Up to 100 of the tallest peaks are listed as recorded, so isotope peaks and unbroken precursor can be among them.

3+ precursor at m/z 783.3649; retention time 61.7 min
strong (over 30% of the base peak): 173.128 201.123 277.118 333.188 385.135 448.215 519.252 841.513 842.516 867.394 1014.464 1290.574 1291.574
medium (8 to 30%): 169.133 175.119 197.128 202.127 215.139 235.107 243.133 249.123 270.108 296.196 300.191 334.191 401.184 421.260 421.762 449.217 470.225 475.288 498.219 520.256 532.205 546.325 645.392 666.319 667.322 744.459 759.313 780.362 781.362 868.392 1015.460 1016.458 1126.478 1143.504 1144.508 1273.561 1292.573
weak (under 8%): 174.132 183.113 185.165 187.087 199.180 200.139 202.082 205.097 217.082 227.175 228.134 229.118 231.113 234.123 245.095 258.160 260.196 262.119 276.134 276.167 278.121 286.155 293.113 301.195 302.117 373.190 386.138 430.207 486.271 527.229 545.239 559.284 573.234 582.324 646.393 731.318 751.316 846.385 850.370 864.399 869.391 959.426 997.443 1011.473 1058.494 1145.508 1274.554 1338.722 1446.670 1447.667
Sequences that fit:
1) TVVWN(deam)GPM(ox)GVFEFSNFAN(deam)GTR 90%
PTMs: deamidation on N5, oxidation on M8 and deamidation on N18
Molecular formula: C106H150N26O33S
Calculated mass: 2347.0579 Da
Mass error: +6.4 ppm
Explained intensity: 65%
Backbone bonds with an ion: 16 of 20
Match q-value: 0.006
Protein match: Phosphoglycerate kinase (pgk, A3DBQ0)
Protein positions: 316-336
Species: Acetivibrio thermocellus
Stretches of unproven order: T1-V2, N5-M8
Peak assignments:
175.119 → y1
276.167 → y2
333.188 → y3
448.215 → y4
519.252 → y5
666.319 → y6
780.362 → y7
867.394 → y8
1014.464 → y9
1143.504 → y10
1290.574 → y11
1446.670 → y13
201.123 → b2
300.191 → b3
486.271 → b4
959.426 → b9
1058.494 → b10
430.207 → y4-H2O
850.370 → y8-NH3
997.443 → y9-NH3
1126.478 → y10-NH3
183.113 → b2-H2O
173.128 → a2
202.082 → int. SN
234.123 → int. NF-CO
235.107 → int. FS
245.095 → int. PM(ox)
249.123 → int. FE-CO
258.160 → int. VW-CO
262.119 → int. NF
270.108 → int. N(deam)GP
277.118 → int. FE
286.155 → int. VW
302.117 → int. GPM(ox)
401.184 → int. VWN(deam)
174.132 → a2 M+1
202.127 → b2 M+1
278.121 → int. FE M+1
301.195 → b3 M+1
334.191 → y3 M+1
449.217 → y4 M+1
520.256 → y5 M+1
667.322 → y6 M+1
781.362 → y7 M+1
868.392 → y8 M+1
869.391 → y8 M+2
1015.460 → y9 M+1
1016.458 → y9 M+2
1144.508 → y10 M+1
1145.508 → y10 M+2
1291.574 → y11 M+1
1292.573 → y11 M+2
1447.667 → y13 M+1

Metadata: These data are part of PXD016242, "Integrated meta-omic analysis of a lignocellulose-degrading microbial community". Sample details: organism: SEM1b microbial consortium (Ruminiclostridium thermocellum, Coprothermobacter proteolyticus, Methanothermobacter thermautotrophicus and others); material: cells from culture; medium: spruce cellulose medium; time: 23 h. Proteins were subjected to digestion with trypsin. Recorded with HCD fragmentation (instrument: Q Exactive).